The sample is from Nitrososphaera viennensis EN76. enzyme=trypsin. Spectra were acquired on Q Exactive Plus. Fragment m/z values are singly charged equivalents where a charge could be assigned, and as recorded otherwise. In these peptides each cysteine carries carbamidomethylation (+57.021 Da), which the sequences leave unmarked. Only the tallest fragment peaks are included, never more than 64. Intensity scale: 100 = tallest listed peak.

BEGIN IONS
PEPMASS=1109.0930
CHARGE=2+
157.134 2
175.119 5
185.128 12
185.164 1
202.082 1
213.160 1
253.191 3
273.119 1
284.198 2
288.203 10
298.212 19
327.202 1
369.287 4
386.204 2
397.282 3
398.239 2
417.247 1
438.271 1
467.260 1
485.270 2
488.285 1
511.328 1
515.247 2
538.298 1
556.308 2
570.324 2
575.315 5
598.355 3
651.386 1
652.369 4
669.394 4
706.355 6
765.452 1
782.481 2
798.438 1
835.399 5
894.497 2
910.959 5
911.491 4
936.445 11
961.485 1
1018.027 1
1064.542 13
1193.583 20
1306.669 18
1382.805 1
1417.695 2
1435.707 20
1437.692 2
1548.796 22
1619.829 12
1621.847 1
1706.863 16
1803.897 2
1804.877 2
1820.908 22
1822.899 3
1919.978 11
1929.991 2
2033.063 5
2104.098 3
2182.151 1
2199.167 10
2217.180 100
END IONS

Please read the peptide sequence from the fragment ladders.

With m/z 1109.0930 and charge 2+, the precursor has a neutral mass of 2216.171 Da.

y ions: C-terminus first, starting mass water plus a proton (19.018):
y1 175.119: +156.101 = R
y2 288.203: +113.084 = L/I
y3 417.247: +129.044 = E
y4 488.285: +71.038 = A
y5 575.315: +87.030 = S
y6 706.355: +131.040 = M
y7 835.399: +129.044 = E
y8 936.445: +101.046 = T
y9 1064.542: +128.097 = K
y10 1193.583: +129.041 = E
y11 1306.669: +113.086 = L/I
y12 1435.707: +129.038 = E
y13 1548.796: +113.089 = L/I
y14 1619.829: +71.033 = A
y15 1706.863: +87.034 = S
y16 1820.908: +114.045 = N
y17 1919.978: +99.070 = V
y18 2033.063: +113.085 = L/I
y19 2104.098: +71.035 = A
Subtracting the last y ion from MH+: 113.08 = L/I

From a start of one proton (1.007), the b ions read from the N-terminal end:
b2 185.128: +184.121 = a gap, perhaps A + L/I
b3 298.212: +113.084 = L/I
b4 397.282: +99.070 = V
b5 511.328: +114.046 = N
b6 598.355: +87.027 = S
b7 669.394: +71.039 = A
b8 782.481: +113.087 = L/I
b? 1929.991: +1147.510 = a gap, not read here
What is left from the last b ion to MH+ less water: 269.18 = a gap, perhaps L/I + R

Match: IALVNSALEIEKTEMSAEIR, calculated mass 2216.172 Da. The steps do not tell L from I, so the letters chosen there are not shown by the ladders.

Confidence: 99%
Fragment annotation: 157.134 a2+, 175.119 y1+, 185.128 b2+, 185.164 int(LV-CO), 202.082 int(NS), 213.160 int(LV), 273.119 int(NSA), 284.198 int(ALV), 288.203 y2+, 298.212 b3+, 327.202 int(LVN), 369.287 a4+, 386.204 int(NSAL), 397.282 b4+, 398.239 int(ALVN), 417.247 y3+, 488.285 y4+, 511.328 b5+, 575.315 y5+, 598.355 b6+, 651.386 b7-H2O+, 652.369 b7-NH3+, 669.394 b7+, 706.355 y6+, 765.452 b8-NH3+, 782.481 b8+, 835.399 y7+, 894.497 b9-NH3+, 910.959 y16++, 936.445 y8+, 1064.542 y9+, 1193.583 y10+, 1306.669 y11+, 1417.695 y12-H2O+, 1435.707 y12+, 1548.796 y13+, 1619.829 y14+, 1706.863 y15+, 1820.908 y16+, 1919.978 y17+, 1929.991 b18+, 2033.063 y18+, 2104.098 y19+, 2217.180 parent+